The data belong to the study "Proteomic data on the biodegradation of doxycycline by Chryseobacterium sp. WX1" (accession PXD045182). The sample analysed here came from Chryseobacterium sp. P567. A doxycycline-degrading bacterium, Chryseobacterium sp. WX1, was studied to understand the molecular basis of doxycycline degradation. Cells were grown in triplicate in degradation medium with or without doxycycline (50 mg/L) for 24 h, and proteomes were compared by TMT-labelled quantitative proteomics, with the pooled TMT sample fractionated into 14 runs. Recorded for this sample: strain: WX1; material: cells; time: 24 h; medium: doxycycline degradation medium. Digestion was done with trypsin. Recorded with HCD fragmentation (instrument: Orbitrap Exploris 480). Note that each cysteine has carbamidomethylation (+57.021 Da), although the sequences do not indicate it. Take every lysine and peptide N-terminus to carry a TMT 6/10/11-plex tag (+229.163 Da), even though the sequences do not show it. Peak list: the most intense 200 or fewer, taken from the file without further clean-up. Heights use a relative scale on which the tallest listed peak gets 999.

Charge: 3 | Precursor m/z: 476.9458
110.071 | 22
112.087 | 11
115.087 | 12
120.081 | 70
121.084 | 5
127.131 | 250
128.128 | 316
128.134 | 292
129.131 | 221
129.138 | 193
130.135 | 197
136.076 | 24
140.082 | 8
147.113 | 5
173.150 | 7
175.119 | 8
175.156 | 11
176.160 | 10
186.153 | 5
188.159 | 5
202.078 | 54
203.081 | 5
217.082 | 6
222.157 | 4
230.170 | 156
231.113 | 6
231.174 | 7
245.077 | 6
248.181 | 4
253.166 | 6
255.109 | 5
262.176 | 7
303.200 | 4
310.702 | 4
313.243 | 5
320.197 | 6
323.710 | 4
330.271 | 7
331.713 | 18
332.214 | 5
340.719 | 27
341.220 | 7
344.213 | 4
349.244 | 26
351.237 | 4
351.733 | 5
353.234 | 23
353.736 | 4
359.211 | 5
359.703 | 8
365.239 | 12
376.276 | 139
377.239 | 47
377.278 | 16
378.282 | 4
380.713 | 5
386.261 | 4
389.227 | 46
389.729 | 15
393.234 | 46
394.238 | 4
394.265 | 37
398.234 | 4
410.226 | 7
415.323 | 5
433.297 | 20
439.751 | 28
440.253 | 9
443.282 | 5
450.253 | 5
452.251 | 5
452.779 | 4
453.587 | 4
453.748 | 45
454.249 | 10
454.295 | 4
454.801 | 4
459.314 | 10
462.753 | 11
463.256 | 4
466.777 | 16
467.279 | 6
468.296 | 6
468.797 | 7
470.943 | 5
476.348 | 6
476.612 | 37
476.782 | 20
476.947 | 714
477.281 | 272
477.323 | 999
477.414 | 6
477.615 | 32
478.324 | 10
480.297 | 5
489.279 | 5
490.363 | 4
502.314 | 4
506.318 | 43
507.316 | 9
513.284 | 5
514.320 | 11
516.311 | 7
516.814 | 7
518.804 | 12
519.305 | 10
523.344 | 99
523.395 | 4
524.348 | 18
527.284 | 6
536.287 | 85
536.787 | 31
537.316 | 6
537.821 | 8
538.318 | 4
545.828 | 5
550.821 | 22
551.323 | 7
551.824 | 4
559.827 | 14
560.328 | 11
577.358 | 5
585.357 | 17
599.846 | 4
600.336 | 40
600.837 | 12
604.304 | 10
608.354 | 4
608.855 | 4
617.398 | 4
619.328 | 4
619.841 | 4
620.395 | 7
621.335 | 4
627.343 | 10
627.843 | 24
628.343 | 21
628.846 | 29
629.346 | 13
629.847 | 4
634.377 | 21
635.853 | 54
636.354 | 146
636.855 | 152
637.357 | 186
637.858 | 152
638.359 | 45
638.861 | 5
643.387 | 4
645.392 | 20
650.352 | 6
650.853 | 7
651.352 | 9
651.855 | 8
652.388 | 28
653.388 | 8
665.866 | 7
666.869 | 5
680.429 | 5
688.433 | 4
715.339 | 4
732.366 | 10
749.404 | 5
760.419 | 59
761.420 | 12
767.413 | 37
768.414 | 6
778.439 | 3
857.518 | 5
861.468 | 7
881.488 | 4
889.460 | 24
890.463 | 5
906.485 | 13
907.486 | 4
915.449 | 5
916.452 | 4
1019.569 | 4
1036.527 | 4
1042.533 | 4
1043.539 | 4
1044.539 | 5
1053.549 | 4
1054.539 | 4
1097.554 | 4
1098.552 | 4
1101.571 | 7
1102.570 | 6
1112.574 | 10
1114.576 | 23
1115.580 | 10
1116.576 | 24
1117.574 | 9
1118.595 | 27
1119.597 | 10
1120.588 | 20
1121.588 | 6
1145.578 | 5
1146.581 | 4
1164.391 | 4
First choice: YLRDEFK
Posterior probability: 0.99
Backbone bonds with an ion: 6 of 6
Peptide ends: one end was not made by the enzyme
Order taken from the database: none
Ion assignments: 112.087 = imm. R-NH3, 120.081 = imm. F, 121.084 = imm. F+i, 127.131 = reporter ion, 128.128 = reporter ion, 128.134 = reporter ion, 129.131 = reporter ion, 129.138 = reporter ion, 130.135 = reporter ion, 136.076 = imm. Y, 230.170 = tag ion, 231.174 = tag ion+i, 262.176 = y2(2+), 331.713 = b3(2+), 332.214 = b3(2+)+i, 365.239 = a1, 376.276 = y1, 377.278 = y1+i, 378.282 = y1+2i, 380.713 = b4-NH3(2+), 389.227 = b4(2+), 389.729 = b4(2+)+i, 393.234 = b1, 394.238 = b1+i, 453.748 = b5(2+), 454.249 = b5(2+)+i, 470.943 = precursor-H2O(3+), 476.947 = precursor(3+), 477.281 = precursor(3+)+i, 477.615 = precursor(3+)+2i, 506.318 = b2, 518.804 = y6(2+), 519.305 = y6(2+)+i, 523.344 = y2, 524.348 = y2+i, 527.284 = b6(2+), 634.377 = y3-H2O, 645.392 = b3-NH3, 652.388 = y3, 653.388 = y3+i, 749.404 = y4-H2O, 760.419 = b4-NH3, 761.420 = b4-NH3+i, 767.413 = y4, 768.414 = y4+i, 889.460 = b5-NH3, 890.463 = b5-NH3+i, 906.485 = b5, 907.486 = b5+i, 1019.569 = y6-NH3, 1036.527 = b6-NH3, 1053.549 = b6